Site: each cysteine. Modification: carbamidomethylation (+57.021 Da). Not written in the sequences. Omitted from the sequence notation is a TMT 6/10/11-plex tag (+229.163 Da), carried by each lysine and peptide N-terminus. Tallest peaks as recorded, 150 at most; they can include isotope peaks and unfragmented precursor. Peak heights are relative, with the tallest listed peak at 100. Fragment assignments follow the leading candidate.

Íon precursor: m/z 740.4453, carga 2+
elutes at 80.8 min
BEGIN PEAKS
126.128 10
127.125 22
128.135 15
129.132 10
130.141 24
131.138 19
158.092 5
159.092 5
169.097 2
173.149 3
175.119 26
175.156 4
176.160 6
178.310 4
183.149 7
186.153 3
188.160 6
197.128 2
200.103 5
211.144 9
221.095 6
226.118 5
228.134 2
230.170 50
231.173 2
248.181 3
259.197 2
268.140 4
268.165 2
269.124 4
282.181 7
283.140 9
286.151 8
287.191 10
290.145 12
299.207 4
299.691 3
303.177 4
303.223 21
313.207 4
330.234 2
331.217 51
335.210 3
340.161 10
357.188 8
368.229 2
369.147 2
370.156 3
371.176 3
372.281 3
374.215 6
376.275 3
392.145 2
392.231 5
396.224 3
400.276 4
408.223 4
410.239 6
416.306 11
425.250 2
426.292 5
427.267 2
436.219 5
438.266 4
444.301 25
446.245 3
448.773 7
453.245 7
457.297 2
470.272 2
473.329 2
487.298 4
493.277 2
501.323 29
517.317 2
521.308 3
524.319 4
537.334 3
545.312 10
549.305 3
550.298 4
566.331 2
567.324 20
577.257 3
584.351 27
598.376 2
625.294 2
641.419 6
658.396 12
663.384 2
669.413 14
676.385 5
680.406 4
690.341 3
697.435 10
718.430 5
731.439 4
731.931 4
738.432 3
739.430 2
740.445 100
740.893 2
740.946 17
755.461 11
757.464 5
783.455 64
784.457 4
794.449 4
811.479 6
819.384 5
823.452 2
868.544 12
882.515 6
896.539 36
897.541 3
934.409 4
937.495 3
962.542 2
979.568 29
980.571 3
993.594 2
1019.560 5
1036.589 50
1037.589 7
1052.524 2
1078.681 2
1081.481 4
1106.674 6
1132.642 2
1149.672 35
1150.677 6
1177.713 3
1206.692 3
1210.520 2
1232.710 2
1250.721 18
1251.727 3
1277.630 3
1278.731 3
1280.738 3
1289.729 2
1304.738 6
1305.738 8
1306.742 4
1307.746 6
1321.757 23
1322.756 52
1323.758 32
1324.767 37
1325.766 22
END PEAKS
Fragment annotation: y1 +R 175.119; y2 +Q 303.177; y3 +A 374.215; y4 +L 487.298; y5 +P 584.351; y6 +L 697.435; y7 +N 811.479; y8 +A 882.515; y9 +P 979.568; y10 +G 1036.589; y11 +L 1149.672; b1 +T 331.217; b2 +L 444.301; b3 +G 501.323; b4 +P 598.376; b5 +A 669.413; b6 +N 783.455; b7 +L 896.539; b8 +P 993.594; b9 +L 1106.674; b10 +A 1177.713; y1-NH3 158.092; y2-NH3 286.151; y3-NH3 357.188; y4-NH3 470.272; y5-NH3 567.324; y6-NH3 680.406; y7-NH3 794.449; y9-NH3 962.542; y10-NH3 1019.560; y11-NH3 1132.642; b2-H2O 426.292; a1 303.223; a2 416.306; a3 473.329; a5 641.419; a6 755.461; a7 868.544; a9 1078.681; precursor-H2O++ 731.439; precursor-NH3++ 731.931; precursor++ 740.445; PA internal 169.097; LP-CO internal 183.149; AQ internal 200.103; LP internal 211.144; GPA internal 226.118; NL internal 228.134; LGP internal 268.165; PLA internal 282.181; PAN internal 283.140; GPAN internal 340.161; PANL internal 396.224; PLAQ internal 410.239; PANLP internal 493.277; tag ion 230.170; reporter ion 126.128; reporter ion 127.125; reporter ion 128.135; reporter ion 129.132; reporter ion 130.141; reporter ion 131.138; tag ion M+1 231.173; precursor++ M+1 740.946; b6 M+1 784.457; b7 M+1 897.541; y9 M+1 980.571; y10 M+1 1037.589; y11 M+1 1150.677
Sequence: TLGPANLPLAQR, 99%
Modified residues: only the fixed ones | Theoretical neutral mass: 1478.8772 Da | Mass error: -0.8 ppm | Explained intensity: 66% | Bonds covered: 11 of 11 | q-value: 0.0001 | Observed mass: 1478.876 Da | Order not shown by the fragments: none
Further peaks fit a co-eluting peptide: DTVIVWPQDNGLNHVQR (3+), giving b2 446.245; b3 545.312; b4 658.396; b5 757.464; y7 823.452; y8 937.495; y9 1052.524; y11 1277.630

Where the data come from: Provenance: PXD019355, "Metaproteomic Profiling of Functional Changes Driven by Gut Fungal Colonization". Sample organism: Mus musculus. Sample details: material: jejunal tissue. Enzyme: trypsin. Setup: Orbitrap Fusion Lumos, HCD.